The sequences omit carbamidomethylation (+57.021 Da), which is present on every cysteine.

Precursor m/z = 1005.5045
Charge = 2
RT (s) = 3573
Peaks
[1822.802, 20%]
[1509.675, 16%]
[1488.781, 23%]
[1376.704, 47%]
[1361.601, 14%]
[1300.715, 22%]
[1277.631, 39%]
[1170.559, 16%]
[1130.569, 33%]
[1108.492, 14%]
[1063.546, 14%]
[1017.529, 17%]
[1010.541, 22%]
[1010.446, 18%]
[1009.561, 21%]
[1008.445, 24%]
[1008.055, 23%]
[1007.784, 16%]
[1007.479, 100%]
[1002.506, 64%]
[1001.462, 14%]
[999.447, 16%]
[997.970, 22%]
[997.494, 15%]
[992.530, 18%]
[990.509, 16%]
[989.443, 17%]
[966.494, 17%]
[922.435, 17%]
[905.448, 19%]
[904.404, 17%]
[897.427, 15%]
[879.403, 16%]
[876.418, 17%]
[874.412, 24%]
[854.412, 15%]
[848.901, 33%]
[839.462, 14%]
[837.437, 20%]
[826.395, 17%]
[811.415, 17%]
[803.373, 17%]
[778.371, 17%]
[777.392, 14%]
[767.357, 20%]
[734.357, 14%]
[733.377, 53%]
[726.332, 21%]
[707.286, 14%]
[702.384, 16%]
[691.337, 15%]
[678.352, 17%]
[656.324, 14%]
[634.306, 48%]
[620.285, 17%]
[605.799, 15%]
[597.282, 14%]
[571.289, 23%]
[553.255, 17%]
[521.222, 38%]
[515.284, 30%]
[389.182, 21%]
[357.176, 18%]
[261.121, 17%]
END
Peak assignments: int(NEI) at 357.18; b4 at 521.22; b5 at 634.31; b6 at 733.38; y8 at 905.45; y9 at 1002.51; y10 at 1130.57; y11 at 1277.63; y12 at 1376.70
Top hit: IDEYIVFQPLDSNEISK
Chance of being right: 0.90
Formula: C91H140N20O31; Monoisotopic mass: 2008.9993 Da; Error: -2.4 ppm; Matched intensity: 25%; Bond coverage: 6 of 16; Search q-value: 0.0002; Observed mass: 2008.994 Da; Stretches of unproven order: I1-Y4, L10-K17

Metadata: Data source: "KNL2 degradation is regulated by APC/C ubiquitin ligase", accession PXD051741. Sample origin: Arabidopsis thaliana. Conditions of this sample: extract: IgG bead affinity purification, in-gel tryptic digest. Peptides were produced with trypsin as the protease. MS/MS acquired on maXis.